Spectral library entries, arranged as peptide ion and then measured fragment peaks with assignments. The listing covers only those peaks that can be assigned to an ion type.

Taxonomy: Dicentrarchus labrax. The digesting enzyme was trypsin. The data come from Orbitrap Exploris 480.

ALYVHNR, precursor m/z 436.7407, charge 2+
mz=136.076; intensity=100.0; label=Y immonium
mz=688.354; intensity=77.0; label=y5
mz=157.134; intensity=63.4; label=a2
mz=426.221; intensity=48.4; label=y3
mz=525.290; intensity=46.6; label=y4
mz=344.681; intensity=27.6; label=y5^2
mz=175.119; intensity=23.4; label=y1
mz=185.128; intensity=21.0; label=b2
mz=263.148; intensity=12.4; label=y4^2
mz=289.162; intensity=11.5; label=y2
mz=409.196; intensity=8.0; label=y3-NH3
mz=348.191; intensity=7.0; label=b3
mz=401.223; intensity=6.4; label=y6^2
ID confidence: 99%

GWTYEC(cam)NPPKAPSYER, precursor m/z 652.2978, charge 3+
mz=1044.548; intensity=100.0; label=y9
mz=175.119; intensity=98.1; label=y1
mz=244.109; intensity=95.0; label=b2
mz=216.114; intensity=91.4; label=a2
mz=522.777; intensity=90.0; label=y9^2
mz=136.076; intensity=81.7; label=Y immonium
mz=856.390; intensity=62.6; label=y14^2
mz=724.333; intensity=61.3; label=y12^2
mz=947.497; intensity=56.0; label=y8
mz=805.862; intensity=49.8; label=y13^2
mz=722.347; intensity=41.2; label=y6
mz=659.816; intensity=28.8; label=y11^2
ID confidence: 99%

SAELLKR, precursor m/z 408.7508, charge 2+
mz=131.082; intensity=100.0; label=a2
mz=658.425; intensity=81.2; label=y5
mz=175.119; intensity=60.0; label=y1
mz=159.077; intensity=59.0; label=b2
mz=529.383; intensity=52.2; label=y4
mz=416.298; intensity=34.5; label=y3
mz=288.119; intensity=23.8; label=b3
mz=320.711; intensity=23.3; label=y5-H2O^2
mz=365.234; intensity=22.1; label=y6^2
mz=329.717; intensity=15.3; label=y5^2
mz=303.214; intensity=14.6; label=y2
mz=729.469; intensity=9.5; label=y6
ID confidence: 99%

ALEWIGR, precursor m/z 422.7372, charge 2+
mz=157.134; intensity=100.0; label=a2
mz=660.347; intensity=89.3; label=y5
mz=531.304; intensity=54.6; label=y4
mz=185.128; intensity=36.6; label=b2
mz=232.140; intensity=22.6; label=y2
mz=345.225; intensity=17.8; label=y3
mz=642.337; intensity=12.0; label=y5-H2O
mz=175.119; intensity=10.6; label=y1
mz=159.092; intensity=6.0; label=W immonium
mz=215.140; intensity=5.4; label=LE-CO internal
mz=298.118; intensity=4.5; label=EW-H2O internal
mz=316.128; intensity=4.4; label=EW internal
mz=243.134; intensity=4.3; label=LE internal
mz=143.118; intensity=4.0; label=IG-CO internal
mz=773.428; intensity=3.8; label=y6
mz=272.175; intensity=3.5; label=WI-CO internal
mz=314.172; intensity=3.5; label=b3
mz=328.196; intensity=3.5; label=y3-NH3
mz=158.093; intensity=2.8; label=y1-NH3
mz=215.113; intensity=2.4; label=y2-NH3
mz=514.275; intensity=2.2; label=y4-NH3
mz=257.643; intensity=2.1; label=y4-NH3^2
mz=288.133; intensity=1.9; label=EW-CO internal
mz=300.172; intensity=1.7; label=WI internal
mz=429.212; intensity=1.5; label=LEW internal
mz=171.113; intensity=1.5; label=IG internal
ID confidence: 99%